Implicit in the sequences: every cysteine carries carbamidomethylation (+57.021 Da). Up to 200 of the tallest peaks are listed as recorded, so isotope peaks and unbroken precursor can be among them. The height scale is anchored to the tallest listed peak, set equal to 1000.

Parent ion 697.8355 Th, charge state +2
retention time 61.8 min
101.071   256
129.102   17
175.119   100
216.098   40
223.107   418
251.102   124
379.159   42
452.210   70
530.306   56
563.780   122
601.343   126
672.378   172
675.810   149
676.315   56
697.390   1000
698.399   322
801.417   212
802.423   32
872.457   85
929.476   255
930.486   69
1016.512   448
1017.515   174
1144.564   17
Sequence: SYQSGAEAANAAVR, near certain
Modified residues: none
Error: -1.5 ppm
Backbone bonds with an ion: 9 of 13
Taxon: Pseudomonas putida
Observed mass: 1393.656 Da
Residues whose order the peaks leave open: S1-Y2, N10-V13
Assignments:
101.07 → immonium Q
175.12 → y1
216.10 → int(QS)
223.11 → a2
251.10 → b2
379.16 → b3
530.31 → y5
563.78 → y12-H2O++
601.34 → y6
672.38 → y7
801.42 → y8
802.42 → y8 iso1
872.46 → y9
929.48 → y10
930.49 → y10 iso1
1016.51 → y11
1017.52 → y11 iso1
1144.56 → y12

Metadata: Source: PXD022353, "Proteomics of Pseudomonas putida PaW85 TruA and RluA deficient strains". Sample species: Pseudomonas putida KT2440. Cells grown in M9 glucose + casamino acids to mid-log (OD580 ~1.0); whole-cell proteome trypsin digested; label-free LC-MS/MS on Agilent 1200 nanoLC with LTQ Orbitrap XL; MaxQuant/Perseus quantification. Sample details: strain: PaW85 (KT2440 isogenic); material: whole cells; genotype: rluA deletion; medium: M9 glucose + casamino acids; time: mid-log phase. Digestion: trypsin. The data come from LTQ Orbitrap XL.